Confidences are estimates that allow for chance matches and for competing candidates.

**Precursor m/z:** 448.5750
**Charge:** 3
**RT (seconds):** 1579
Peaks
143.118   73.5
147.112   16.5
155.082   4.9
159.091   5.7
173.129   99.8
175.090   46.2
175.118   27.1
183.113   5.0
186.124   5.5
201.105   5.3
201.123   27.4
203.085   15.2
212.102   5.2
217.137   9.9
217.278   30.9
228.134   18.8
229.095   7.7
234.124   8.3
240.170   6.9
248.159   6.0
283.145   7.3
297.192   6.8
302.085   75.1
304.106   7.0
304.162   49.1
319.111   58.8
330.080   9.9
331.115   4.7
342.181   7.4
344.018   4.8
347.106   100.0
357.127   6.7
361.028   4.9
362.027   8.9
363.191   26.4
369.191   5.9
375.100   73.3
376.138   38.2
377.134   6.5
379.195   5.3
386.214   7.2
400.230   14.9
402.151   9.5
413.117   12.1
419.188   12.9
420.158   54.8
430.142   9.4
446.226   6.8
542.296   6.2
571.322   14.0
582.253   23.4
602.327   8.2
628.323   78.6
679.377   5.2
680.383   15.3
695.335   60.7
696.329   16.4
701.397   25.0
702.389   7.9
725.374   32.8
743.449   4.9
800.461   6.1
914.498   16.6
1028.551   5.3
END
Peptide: AMLNNVVRPSDK, near certain
Modifications: none; Elemental formula: C56H98N18O18S; Theoretical neutral mass: 1342.7027 Da; Error: +0.3 ppm; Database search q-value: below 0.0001; From protein: Protein HTATIP2 (HTATIP2, A0AAA9SZM8); Neutral mass: 1342.703 Da; Order not shown by the fragments: A1-M2, S10-D11
Assigned peaks: 147.112 = y1 | 175.090 = y3++ | 203.085 = b2 | 446.226 = y4 | 571.322 = y10++ | 602.327 = y5 | 628.323 = y11-NH3++ | 701.397 = y6 | 725.374 = b7-NH3 | 800.461 = y7 | 914.498 = y8 | 1028.551 = y9

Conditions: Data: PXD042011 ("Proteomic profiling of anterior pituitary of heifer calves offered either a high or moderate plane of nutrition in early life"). The sample was obtained from Bos taurus. The sample: material: anterior pituitary; time: 21 weeks of age. Digestion of the proteins employed trypsin. Spectra were recorded on Q Exactive HF using HCD fragmentation.